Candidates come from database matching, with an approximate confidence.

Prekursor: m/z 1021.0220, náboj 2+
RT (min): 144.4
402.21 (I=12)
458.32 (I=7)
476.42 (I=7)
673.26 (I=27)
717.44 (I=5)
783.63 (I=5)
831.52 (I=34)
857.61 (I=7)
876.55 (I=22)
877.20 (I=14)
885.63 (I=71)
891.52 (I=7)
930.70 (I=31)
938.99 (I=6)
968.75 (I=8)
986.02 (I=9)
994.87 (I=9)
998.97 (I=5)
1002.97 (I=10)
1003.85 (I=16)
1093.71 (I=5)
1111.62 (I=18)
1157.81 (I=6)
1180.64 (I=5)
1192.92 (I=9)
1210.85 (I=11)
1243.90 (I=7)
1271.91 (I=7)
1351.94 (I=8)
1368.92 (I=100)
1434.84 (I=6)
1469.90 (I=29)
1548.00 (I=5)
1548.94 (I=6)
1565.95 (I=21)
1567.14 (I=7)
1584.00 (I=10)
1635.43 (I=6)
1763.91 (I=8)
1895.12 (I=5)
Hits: {"[+57.0215]-DVWNTPNNIVNQLSELK": 0.70}
Neutral mass: 2040.029 Da
Interpreted peaks: 476.42: y4, 717.44: y6, 831.52: y7, 930.70: y8, 1157.81: y10, 1271.91: y11, 1368.92: y12, 1469.90: y13, 1584.00: y14, 885.63: y15++, 458.32: b3, 673.26: b5, 1111.62: b9, 1210.85: b10, 1565.95: b13, 1895.12: b16, 1351.94: y12-NH3, 876.55: y15-H2O++, 1093.71: b9-H2O, 1434.84: b12-H2O, 1548.00: b13-H2O, 1548.94: b13-NH3, 1763.91: b15-H2O, 1567.14: b13 13C

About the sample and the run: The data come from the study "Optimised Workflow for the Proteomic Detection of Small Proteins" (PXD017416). Sample source (organism): Bacillus subtilis subsp. subtilis str. 168. Experimental condition: strain: 168 trp+; material: cells; extract: trypsin digest; method: LTQ Orbitrap Elite, CID. Enzymatic digestion was performed using trypsin. The peptide ions were fragmented by CID. Fragments were measured at unit resolution, so match them within 0.5 m/z.